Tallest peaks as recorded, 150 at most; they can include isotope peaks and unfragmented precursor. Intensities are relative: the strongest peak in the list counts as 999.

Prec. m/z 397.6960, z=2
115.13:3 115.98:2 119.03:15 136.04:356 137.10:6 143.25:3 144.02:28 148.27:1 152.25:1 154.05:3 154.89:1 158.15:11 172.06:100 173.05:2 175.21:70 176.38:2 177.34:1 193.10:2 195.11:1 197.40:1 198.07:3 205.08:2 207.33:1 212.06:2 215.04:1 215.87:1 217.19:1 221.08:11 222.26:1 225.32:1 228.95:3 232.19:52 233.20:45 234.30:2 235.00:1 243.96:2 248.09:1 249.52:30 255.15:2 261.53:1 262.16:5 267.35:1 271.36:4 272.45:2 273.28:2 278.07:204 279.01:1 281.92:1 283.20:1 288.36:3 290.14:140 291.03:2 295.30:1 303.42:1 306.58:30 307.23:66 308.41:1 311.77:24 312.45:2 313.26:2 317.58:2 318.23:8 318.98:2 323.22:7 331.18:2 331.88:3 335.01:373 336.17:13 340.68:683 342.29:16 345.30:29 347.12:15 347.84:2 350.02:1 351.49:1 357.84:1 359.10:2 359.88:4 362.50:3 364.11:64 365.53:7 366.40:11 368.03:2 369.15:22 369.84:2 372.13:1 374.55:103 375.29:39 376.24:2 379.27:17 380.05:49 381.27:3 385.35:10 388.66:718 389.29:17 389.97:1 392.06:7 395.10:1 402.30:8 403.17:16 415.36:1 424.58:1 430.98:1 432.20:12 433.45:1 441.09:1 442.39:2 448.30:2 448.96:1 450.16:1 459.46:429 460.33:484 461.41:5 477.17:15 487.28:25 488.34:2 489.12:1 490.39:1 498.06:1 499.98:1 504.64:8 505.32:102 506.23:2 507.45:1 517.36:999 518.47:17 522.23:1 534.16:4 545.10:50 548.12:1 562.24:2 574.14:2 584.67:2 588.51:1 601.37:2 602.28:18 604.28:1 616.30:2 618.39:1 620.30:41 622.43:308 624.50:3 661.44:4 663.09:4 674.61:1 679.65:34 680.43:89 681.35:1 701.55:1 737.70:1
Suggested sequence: GGYGGLDR
Chance of being right: 99%
Modified residues: none | Chemical formula: C33H51N11O12 | Error: +7.0 ppm | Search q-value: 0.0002 | Organism: Trichonephila clavipes | Precursor neutral mass: 793.377 Da | Stretches of unproven order: G5-L6
Peak labels: 136.04 Y immonium, 175.21 y1, 278.07 b3, 290.14 y2, 307.23 a4, 340.68 y6++, 388.66 precursor-H2O++, 460.33 y4, 461.41 y4 13C, 487.28 b6-H2O, 488.34 b6-H2O 13C, 505.32 b6, 506.23 b6 13C, 517.36 y5, 518.47 y5 13C, 620.30 b7, 680.43 y6, 681.35 y6 13C

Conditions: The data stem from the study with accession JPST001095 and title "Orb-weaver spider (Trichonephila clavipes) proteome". Organism: Trichonephila clavipes. The sample: material: dragline silk. Peptides were produced with trypsin as the protease. The measurements were made on LTQ Orbitrap. Fragment m/z values are accurate only to about 0.5.